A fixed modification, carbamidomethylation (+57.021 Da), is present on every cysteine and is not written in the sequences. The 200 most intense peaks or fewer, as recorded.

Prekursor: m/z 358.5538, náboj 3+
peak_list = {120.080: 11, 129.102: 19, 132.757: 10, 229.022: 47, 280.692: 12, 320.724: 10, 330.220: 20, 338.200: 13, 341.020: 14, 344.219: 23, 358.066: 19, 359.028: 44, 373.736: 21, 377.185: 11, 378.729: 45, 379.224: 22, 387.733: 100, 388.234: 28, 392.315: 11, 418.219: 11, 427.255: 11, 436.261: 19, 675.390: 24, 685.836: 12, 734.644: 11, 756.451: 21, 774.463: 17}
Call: KGRVFVSPLA
Probability: 0.90
Formula: C50H84N14O12
Monoisotopic mass: 1072.6393 Da
Error: +0.2 ppm
Matched intensity: 49%
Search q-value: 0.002
Source protein: Dihydrolipoyllysine-residue acetyltransferase component of pyruvate dehydrogenase complex, mitochondrial (DLAT, P10515)
Residues: 352-361
Taxon: Homo sapiens
Assigned peaks:
- 120.080: imm. F
- 344.219: b6(2+)
- 378.729: b7-H2O(2+)
- 379.224: b7-NH3(2+)
- 387.733: b7(2+)
- 388.234: b7(2+) isotope
- 427.255: b8-H2O(2+)
- 436.261: b8(2+)
- 756.451: b7-H2O
- 774.463: b7

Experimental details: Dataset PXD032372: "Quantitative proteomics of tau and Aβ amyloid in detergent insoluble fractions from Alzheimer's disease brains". Taxonomy: Homo sapiens. Sample conditions: material: frontal cortex; clinical group: Alzheimer's disease. The digesting enzyme was Lys-N. Instrument and fragmentation method: Orbitrap Eclipse, HCD.